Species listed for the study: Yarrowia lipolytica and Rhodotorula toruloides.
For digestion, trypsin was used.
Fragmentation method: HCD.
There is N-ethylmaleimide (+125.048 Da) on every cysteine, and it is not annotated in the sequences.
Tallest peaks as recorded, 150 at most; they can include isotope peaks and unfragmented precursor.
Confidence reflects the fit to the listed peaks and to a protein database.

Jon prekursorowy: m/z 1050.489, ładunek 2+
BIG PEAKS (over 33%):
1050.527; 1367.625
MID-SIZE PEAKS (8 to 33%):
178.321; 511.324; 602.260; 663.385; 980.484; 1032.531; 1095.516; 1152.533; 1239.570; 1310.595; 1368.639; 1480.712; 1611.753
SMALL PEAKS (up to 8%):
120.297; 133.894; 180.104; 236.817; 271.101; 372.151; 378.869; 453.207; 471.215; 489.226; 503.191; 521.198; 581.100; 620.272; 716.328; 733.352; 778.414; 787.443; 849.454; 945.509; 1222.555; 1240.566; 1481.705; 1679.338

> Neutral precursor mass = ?
2098.963 Da, i.e. (m/z − 1.00728) × 2.

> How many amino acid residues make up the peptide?
Residue count: 20.

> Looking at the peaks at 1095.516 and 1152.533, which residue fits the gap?
The gap equals 57.017 and corresponds to glycine (G), which has a residue mass of 57.021.

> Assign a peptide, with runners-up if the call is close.
VSNSTMIGASGDMADFQQIK [secure]

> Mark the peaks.
663.385 (y5); 778.414 (y6); 849.454 (y7); 980.484 (y8); 1095.516 (y9); 1152.533 (y10); 1239.570 (y11); 1310.595 (y12); 1367.625 (y13); 1480.712 (y14); 1611.753 (y15); 489.226 (b5); 620.272 (b6); 733.352 (b7); 1222.555 (y11-NH3); 471.215 (b5-H2O); 602.260 (b6-H2O); 716.328 (b7-NH3); 1240.566 (y11 iso1); 1368.639 (y13 iso1); 1481.705 (y14 iso1)

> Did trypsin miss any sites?
Zero missed sites.

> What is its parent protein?
Proteasome subunit beta (RHTO0S_01e12948g, A0A061AEQ6, Rhodotorula toruloides), residues 90 to 109; number of other genes with the same peptide: 2.

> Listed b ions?
b5, b6 and b7.